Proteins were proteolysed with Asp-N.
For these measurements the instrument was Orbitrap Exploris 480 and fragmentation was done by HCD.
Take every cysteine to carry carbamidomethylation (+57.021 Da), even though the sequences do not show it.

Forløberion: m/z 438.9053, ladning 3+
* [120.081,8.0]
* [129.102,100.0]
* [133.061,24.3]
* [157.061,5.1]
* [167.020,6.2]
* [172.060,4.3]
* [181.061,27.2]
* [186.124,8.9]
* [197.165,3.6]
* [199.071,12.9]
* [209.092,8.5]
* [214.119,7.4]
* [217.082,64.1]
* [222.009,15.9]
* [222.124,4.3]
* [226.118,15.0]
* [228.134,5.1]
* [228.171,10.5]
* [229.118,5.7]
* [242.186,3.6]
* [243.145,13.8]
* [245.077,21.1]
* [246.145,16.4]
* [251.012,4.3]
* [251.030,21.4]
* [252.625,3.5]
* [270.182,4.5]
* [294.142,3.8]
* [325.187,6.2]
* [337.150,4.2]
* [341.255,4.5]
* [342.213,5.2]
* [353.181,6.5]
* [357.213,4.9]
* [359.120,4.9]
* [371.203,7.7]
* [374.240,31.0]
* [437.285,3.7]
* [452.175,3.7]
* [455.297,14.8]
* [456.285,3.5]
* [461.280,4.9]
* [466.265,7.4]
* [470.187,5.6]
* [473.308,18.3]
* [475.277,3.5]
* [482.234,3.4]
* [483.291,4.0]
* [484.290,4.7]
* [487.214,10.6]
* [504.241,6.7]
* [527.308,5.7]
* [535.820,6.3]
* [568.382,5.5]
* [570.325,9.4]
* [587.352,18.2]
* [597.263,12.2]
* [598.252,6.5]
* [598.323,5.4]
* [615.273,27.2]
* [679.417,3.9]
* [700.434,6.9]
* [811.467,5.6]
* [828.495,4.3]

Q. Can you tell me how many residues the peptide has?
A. The peptide is 11 residues long.

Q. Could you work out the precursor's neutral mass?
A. The calculation (m/z − 1.00728) × 3 returns 1313.694 Da.

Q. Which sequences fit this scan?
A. DENKQLNVKLN [99%]

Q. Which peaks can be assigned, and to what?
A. 133.061: y1; 186.124: internal NV-CO; 214.119: internal NV; 217.082: a2; 228.134: y2-H2O; 228.171: internal VK; 229.118: y2-NH3; 242.186: internal KL; 243.145: internal NK; 245.077: b2; 246.145: y2; 341.255: internal VKL; 342.213: internal NVK; 357.213: y3-NH3; 359.120: b3; 371.203: internal NKQ; 374.240: y3; 455.297: y4-H2O; 456.285: y4-NH3; 470.187: b4-NH3; 473.308: y4; 484.290: internal NKQL; 487.214: b4; 527.308: y9-NH3++; 535.820: y9++; 570.325: y5-NH3; 587.352: y5; 597.263: b5-H2O; 598.252: b5-NH3; 615.273: b5; 700.434: y6; 811.467: y7-NH3; 828.495: y7

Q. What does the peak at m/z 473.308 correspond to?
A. mz=473.308; ion=y4; description=the last 4 residues (VKLN), charge 1+

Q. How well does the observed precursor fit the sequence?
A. Theoretical m/z = 438.9053, thus error = +0.1 ppm.

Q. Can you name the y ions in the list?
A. y1, y2, y3, y4, y5, y6, y7 and y9.